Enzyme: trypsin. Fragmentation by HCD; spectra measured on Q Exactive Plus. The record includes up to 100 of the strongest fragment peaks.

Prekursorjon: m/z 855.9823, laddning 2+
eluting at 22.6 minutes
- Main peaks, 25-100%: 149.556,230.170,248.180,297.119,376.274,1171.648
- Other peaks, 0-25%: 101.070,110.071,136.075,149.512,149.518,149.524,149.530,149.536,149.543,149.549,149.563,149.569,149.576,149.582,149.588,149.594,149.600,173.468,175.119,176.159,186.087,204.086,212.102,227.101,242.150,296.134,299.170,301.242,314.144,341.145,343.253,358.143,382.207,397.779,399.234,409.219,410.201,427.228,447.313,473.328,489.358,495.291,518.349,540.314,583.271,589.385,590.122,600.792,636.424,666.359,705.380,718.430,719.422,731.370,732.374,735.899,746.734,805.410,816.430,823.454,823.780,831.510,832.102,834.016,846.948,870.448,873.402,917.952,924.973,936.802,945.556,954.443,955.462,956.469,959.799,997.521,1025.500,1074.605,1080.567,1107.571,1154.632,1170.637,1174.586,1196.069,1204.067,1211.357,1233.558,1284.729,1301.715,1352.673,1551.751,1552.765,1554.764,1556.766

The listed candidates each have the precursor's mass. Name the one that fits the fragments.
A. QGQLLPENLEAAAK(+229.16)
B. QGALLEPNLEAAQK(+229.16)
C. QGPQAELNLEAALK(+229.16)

QGQLLPENLEAAAK(+229.16), labeled A. Matches among the b and y ions: 14 for A, 2 for B and 3 for C.

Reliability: 0.99
Ions assigned: 1171.648 [y9] | 230.170 [whole tag] | 376.274 [y1] | 297.119 [b3-NH3] | 314.144 [b3] | 589.385 [y4] | 447.313 [y2] | 718.430 [y5] | 427.228 [b4] | 1284.729 [y10] | 410.201 [b4-NH3] | 518.349 [y3] | 299.170 [int(GQL)] | 945.556 [y7] | 831.510 [y6] | 101.070 [a1] | 186.087 [b2] | 1074.605 [y8] | 399.234 [a4] | 409.219 [b4-H2O] | 540.314 [b5] | 1154.632 [y9-NH3] | 296.134 [b3-H2O] | 341.145 [int(PEN)] | 583.271 [int(PENLE)]